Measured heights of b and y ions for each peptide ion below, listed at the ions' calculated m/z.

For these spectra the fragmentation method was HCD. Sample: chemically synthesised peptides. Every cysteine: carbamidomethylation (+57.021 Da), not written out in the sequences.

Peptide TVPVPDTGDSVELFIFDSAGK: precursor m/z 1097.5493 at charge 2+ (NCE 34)
201.123; 404 b2
298.176; 214 b3
362.203; 226 y4
477.230; 159 y5
624.299; 539 y6
737.383; 239 y7
884.451; 414 y8
899.431; 999 y17++
997.535; 172 y9
1126.578; 467 y10
1312.678; 225 y12
1797.854; 222 y17

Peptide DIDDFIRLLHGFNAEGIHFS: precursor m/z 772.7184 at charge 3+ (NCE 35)
106.050; 64 y1
229.118; 269 b2
253.118; 320 y2
344.145; 120 b3
390.177; 745 y3
438.217; 138 b7++
459.172; 135 b4
494.759; 55 b8++
503.261; 37 y4
560.283; 141 y5
606.241; 73 b5
608.281; 176 y11++
619.830; 240 b10++
648.341; 324 b11++
721.875; 118 b12++
760.362; 80 y7
778.896; 356 b13++
799.415; 114 y14++
814.415; 215 b14++
855.957; 53 y15++
874.405; 126 y8
875.426; 167 b7
878.936; 234 b15++
907.447; 999 b16++
929.492; 109 y16++
963.989; 478 b17++
987.005; 205 y17++
988.510; 206 b8
1021.474; 61 y9
1032.519; 66 b18++
1078.495; 186 y10
1101.594; 507 b9
1215.554; 78 y11
1238.653; 132 b10

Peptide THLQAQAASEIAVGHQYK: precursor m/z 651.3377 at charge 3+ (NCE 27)
147.113; 304 y1
239.114; 675 b2
276.150; 144 b5++
310.176; 124 y2
352.198; 241 b3
366.195; 121 y6++
375.698; 218 b7++
401.714; 149 y7++
411.217; 191 b8++
438.235; 91 y3
454.733; 94 b9++
458.256; 243 y8++
480.257; 109 b4
519.254; 203 b10++
522.777; 101 y9++
551.294; 183 b5
566.293; 170 y10++
575.294; 219 y4
575.796; 132 b11++
601.812; 101 y11++
611.315; 183 b12++
632.315; 670 y5
679.352; 238 b6
701.360; 94 y13++
731.383; 493 y6
736.878; 219 y14++
750.389; 313 b7
800.908; 265 y15++
802.421; 865 y7
821.426; 220 b8
857.450; 999 y16++
903.450; 91 b17++
915.505; 315 y8
1037.501; 552 b10
1044.547; 162 y9
1131.579; 261 y10
1150.585; 105 b11
1273.654; 95 y12

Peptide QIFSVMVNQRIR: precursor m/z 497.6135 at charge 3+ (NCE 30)
175.119; 51 y1
242.150; 30 b2
288.203; 7 y2
343.706; 8 y5++
393.241; 47 y6++
458.761; 262 y7++
508.295; 248 y8++
551.811; 569 y9++
625.345; 999 y10++
681.887; 48 y11++

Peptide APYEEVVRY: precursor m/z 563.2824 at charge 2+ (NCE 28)
169.097; 182 b2
182.081; 21 y1
332.160; 59 b3
338.182; 62 y2
397.706; 5 y6++
437.251; 73 y3
461.203; 61 b4
472.745; 68 b8++
479.237; 63 y7++
527.764; 999 y8++
536.319; 121 y4
590.246; 31 b5
665.362; 295 y5
689.314; 21 b6
788.383; 12 b7
794.404; 406 y6
944.484; 7 b8
957.468; 554 y7
1054.520; 50 y8

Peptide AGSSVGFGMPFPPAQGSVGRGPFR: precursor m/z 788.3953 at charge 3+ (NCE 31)
129.066; 48 b2
175.119; 94 y1
210.124; 8 y3++
216.098; 43 b3
303.130; 33 b4
402.198; 18 b5
419.240; 10 y3
459.220; 12 b6
476.262; 44 y4
566.305; 9 y11++
614.831; 50 y12++
663.357; 530 y13++
736.891; 59 y14++
785.418; 999 y15++
794.350; 10 b9
850.938; 140 y16++
879.449; 459 y17++
932.506; 9 y9
952.983; 184 y18++
972.973; 28 b21++
981.494; 547 y19++
1031.028; 65 y20++
1060.565; 16 y10
1074.544; 11 y21++
1131.602; 8 y11
1228.655; 20 y12
1325.707; 22 y13
1569.828; 9 y15

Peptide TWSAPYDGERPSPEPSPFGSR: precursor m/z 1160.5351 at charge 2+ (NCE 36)
175.119; 161 y1
262.151; 44 y2
288.134; 181 b2
319.172; 35 y3
375.166; 70 b3
563.294; 55 y5
657.333; 78 y12++
747.378; 498 y7
750.365; 999 y14++
807.879; 30 y15++
937.937; 50 y17++
973.456; 110 y18++
973.474; 110 y9
1157.559; 278 y11
1163.512; 49 b10
1573.692; 62 b14

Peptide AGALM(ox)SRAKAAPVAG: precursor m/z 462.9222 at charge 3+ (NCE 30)
129.066; 461 b2
147.076; 999 y2
200.103; 297 b3
246.145; 18 y3
313.187; 103 b4
343.198; 237 y4
352.181; 7 b7++
414.235; 119 y5
451.747; 48 b9++
460.222; 41 b5
464.272; 34 y10++
485.272; 19 y6
487.266; 169 b10++
522.785; 416 b11++
537.790; 82 y11++
594.332; 184 y12++
620.845; 600 b13++
629.850; 312 y13++
656.364; 35 b14++
658.361; 610 y14++
703.356; 56 b7
774.393; 40 b8
902.488; 74 b9
973.525; 137 b10
1044.562; 106 b11

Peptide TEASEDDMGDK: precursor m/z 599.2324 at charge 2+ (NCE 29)
147.113; 29 y1
231.098; 646 b2
262.140; 16 y2
302.135; 114 b3
319.161; 70 y3
389.167; 9 b4
448.669; 6 y8++
450.202; 110 y4
484.187; 16 y9++
565.229; 77 y5
680.256; 123 y6
809.298; 126 y7
896.330; 430 y8
967.367; 999 y9
1096.410; 38 y10

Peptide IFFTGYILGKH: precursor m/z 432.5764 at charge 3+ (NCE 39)
156.077; 999 y1
227.642; 11 y4++
261.160; 71 b2
284.172; 84 y2
341.193; 249 y3
365.716; 10 y6++
394.227; 10 y7++
408.228; 7 b3
444.751; 11 y8++
454.277; 204 y4
509.276; 7 b4
566.297; 2 b5
567.361; 64 y5
730.425; 18 y6
787.446; 41 y7
888.494; 32 y8

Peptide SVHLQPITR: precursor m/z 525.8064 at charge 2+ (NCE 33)
175.119; 103 y1
187.108; 26 b2
243.655; 2 y4++
276.167; 21 y2
324.167; 516 b3
331.685; 5 b6++
389.251; 10 y3
432.756; 999 y7++
437.251; 127 b4
482.290; 36 y8++
486.303; 561 y4
565.309; 76 b5
614.362; 614 y5
662.362; 3 b6
727.446; 747 y6
775.446; 6 b7
864.505; 204 y7
876.494; 3 b8

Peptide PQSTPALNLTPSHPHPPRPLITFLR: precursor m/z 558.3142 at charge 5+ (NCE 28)
175.119; 15 y1
226.119; 72 b2
313.151; 16 b3
403.920; 9 y10+++
414.198; 159 b4
481.958; 43 y12+++
511.251; 6 b5
527.644; 77 y13+++
556.655; 55 y14+++
556.851; 6 y9++
559.290; 62 b16+++
582.288; 428 b6
589.006; 999 y15+++
605.377; 164 y10++
622.688; 662 y16+++
660.383; 181 y17+++
673.906; 28 y11++
695.372; 95 b7
698.397; 353 y18+++
722.433; 307 y12++
736.092; 35 y19+++
759.771; 9 y20+++
790.962; 32 y13++
809.415; 97 b8
834.478; 30 y14++
859.540; 14 y7
883.005; 203 y15++
922.499; 10 b9
933.529; 29 y16++

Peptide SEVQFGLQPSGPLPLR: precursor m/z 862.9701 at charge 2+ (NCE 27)
175.119; 43 y1
217.082; 150 b2
316.150; 92 b3
385.256; 169 y3
444.209; 106 b4
591.277; 81 b5
595.393; 45 y5
641.369; 36 y12++
648.299; 55 b6
652.414; 74 y6
705.399; 47 y13++
739.446; 37 y7
754.933; 13 y14++
761.383; 123 b7
836.499; 999 y8
889.441; 104 b8
964.557; 285 y9
1077.641; 82 y10
1134.663; 352 y11
1281.731; 223 y12
1409.790; 49 y13
1437.737; 14 b14

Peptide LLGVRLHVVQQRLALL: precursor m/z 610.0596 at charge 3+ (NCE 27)
132.102; 340 y1
227.175; 177 b2
245.186; 150 y2
284.197; 29 b3
395.258; 300 b7++
444.793; 376 b8++
494.327; 137 b9++
558.356; 69 b10++
713.467; 99 y6
789.509; 159 b7
792.496; 313 b14++
801.502; 999 y14++
841.525; 248 y7
849.039; 253 b15++
858.044; 355 y15++
888.578; 47 b8
940.594; 220 y8
1039.662; 47 y9